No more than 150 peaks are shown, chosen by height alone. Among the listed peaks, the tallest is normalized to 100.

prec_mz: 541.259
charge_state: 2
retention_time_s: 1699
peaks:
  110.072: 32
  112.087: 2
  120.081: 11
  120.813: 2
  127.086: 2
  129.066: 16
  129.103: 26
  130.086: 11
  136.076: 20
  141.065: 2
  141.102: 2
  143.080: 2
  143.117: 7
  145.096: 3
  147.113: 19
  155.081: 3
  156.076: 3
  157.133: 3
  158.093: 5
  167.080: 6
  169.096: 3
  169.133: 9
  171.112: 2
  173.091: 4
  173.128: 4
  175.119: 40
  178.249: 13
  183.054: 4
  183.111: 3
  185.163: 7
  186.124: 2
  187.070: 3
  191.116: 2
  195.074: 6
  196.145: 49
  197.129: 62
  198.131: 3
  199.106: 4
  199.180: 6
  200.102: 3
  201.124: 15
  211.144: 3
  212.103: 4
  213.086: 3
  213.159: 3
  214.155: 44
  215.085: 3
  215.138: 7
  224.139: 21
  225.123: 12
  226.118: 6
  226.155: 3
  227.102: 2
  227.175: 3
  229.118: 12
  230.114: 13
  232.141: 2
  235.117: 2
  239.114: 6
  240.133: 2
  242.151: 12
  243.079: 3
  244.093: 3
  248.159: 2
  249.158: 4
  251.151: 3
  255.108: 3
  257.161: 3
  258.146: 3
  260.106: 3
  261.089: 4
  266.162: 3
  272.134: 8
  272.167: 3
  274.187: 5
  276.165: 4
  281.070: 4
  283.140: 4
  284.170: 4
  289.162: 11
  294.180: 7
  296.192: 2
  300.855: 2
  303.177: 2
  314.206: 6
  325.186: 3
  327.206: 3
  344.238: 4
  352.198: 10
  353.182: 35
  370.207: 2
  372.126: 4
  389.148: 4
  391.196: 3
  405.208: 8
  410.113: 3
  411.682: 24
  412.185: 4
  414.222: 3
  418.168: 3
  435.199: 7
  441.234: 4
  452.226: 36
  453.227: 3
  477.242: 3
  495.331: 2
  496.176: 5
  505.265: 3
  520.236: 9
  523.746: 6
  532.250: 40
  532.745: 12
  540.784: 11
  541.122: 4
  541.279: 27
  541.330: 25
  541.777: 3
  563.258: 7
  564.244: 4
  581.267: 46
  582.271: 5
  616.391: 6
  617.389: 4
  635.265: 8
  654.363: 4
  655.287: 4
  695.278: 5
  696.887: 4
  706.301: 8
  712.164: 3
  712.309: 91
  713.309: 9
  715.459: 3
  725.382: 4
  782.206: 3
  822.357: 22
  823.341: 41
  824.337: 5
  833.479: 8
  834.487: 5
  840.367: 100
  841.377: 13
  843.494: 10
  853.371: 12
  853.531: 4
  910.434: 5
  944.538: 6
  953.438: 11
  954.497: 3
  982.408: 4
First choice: QIQMEYNR
Conf.: almost certain, 99%
Mods: none
Calculated monoisotopic mass: 1080.5022 Da
Matched intensity: 48%
Backbone bonds with an ion: 6 of 7
Observed mass: 1080.503 Da
Peak assignments: 112.087 (immonium R-NH3); 136.076 (immonium Y); 158.093 (y1-NH3); 175.119 (y1); 214.155 (a2); 224.139 (b2-H2O); 225.123 (b2-NH3); 242.151 (b2); 243.079 (ME-H2O internal); 260.106 (QM internal); 261.089 (ME internal); 272.134 (y2-NH3); 289.162 (y2); 352.198 (b3-H2O); 353.182 (b3-NH3); 370.207 (b3); 389.148 (QME internal); 411.682 (y6-H2O²⁺); 412.185 (y6-H2O²⁺ 13C); 435.199 (y3-NH3); 452.226 (y3); 453.227 (y3 13C); 532.250 (p-H2O²⁺); 563.258 (y4-H2O); 564.244 (y4-NH3); 581.267 (y4); 582.271 (y4 13C); 695.278 (y5-NH3); 712.309 (y5); 713.309 (y5 13C); 822.357 (y6-H2O); 823.341 (y6-NH3); 840.367 (y6); 841.377 (y6 13C)

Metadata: Sampled organism(s): Moorella thermoacetica ATCC 39073. Recorded for this sample: strain: ATCC 39073. Cleavage enzyme: trypsin. Instrument and fragmentation method: Orbitrap Fusion Lumos, HCD.